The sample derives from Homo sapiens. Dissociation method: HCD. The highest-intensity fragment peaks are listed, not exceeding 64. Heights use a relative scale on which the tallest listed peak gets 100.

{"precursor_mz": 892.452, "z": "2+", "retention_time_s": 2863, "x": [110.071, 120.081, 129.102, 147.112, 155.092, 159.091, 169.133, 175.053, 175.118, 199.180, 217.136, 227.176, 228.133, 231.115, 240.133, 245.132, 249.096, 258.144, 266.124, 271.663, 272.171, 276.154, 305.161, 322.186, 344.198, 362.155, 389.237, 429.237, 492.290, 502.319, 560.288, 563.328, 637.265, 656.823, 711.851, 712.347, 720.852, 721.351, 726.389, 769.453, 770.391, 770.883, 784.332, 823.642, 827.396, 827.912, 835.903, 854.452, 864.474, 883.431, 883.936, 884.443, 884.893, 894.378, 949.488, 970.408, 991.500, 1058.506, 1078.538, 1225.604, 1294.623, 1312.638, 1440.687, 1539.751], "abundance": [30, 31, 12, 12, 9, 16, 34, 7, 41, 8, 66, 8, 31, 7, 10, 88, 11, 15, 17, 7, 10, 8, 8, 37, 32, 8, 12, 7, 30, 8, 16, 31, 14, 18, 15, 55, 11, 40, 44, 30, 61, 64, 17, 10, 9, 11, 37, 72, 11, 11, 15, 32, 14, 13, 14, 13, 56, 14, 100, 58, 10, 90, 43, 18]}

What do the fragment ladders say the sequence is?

Precursor m/z 892.452, charge 2+, neutral mass 1782.889 Da.

y ladder from the C-terminus, baseline water + proton = 19.018:
y1 175.118: +156.100 = R
y2 322.186: +147.068 = F
y4 492.290: +170.104 = a gap that fits A + V, or G + L/I (order open)
y5 563.328: +71.038 = A
y6 726.389: +163.061 = Y
y7 854.452: +128.063 = Q
y8 991.500: +137.048 = H
y9 1078.538: +87.038 = S
y10 1225.604: +147.066 = F
y11 1312.638: +87.034 = S
y12 1440.687: +128.049 = Q
y13 1539.751: +99.064 = V
The gap from the last y ion to the whole peptide (MH+) is 244.15, which corresponds to an unread stretch

The b-ion series, read from the N-terminus, with a start of 1.007 (one proton):
b2 245.132: +244.125 = a gap that fits F + P, or L/I + M (order open)
b3 344.198: +99.066 = V
b ion 1058.506: +714.308 = an unread stretch

These steps get as far as [244.125]VQSFSHQYA[170.104]FR, leaving the gaps open.

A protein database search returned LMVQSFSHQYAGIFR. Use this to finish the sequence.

244.125: LM, 244.125 by calculation
170.104: GI, 170.106 by calculation
Calculated mass 1782.888 Da; observed 1782.889 Da.

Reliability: 0.99
Fragment ions: 175.118 -> y(1), 322.186 -> y(2), 492.290 -> y(4), 563.328 -> y(5), 726.389 -> y(6), 854.452 -> y(7), 991.500 -> y(8), 1078.538 -> y(9), 1225.604 -> y(10), 1312.638 -> y(11), 656.823 -> y(11)(2+), 1440.687 -> y(12), 720.852 -> y(12)(2+), 1539.751 -> y(13), 770.391 -> y(13)(2+), 835.903 -> y(14)(2+), 245.132 -> b(2), 344.198 -> b(3), 1058.506 -> b(9), 305.161 -> y(2)-NH3, 1294.623 -> y(11)-H2O, 711.851 -> y(12)-H2O(2+), 712.347 -> y(12)-NH3(2+), 827.396 -> y(14)-NH3(2+), 217.136 -> a(2), 883.431 -> precursor-H2O(2+), 883.936 -> precursor-NH3(2+), 228.133 -> VQ internal, 231.115 -> MV internal, 266.124 -> HQ internal, 110.071 -> H immonium, 120.081 -> F immonium, 884.443 -> precursor-NH3(2+)+i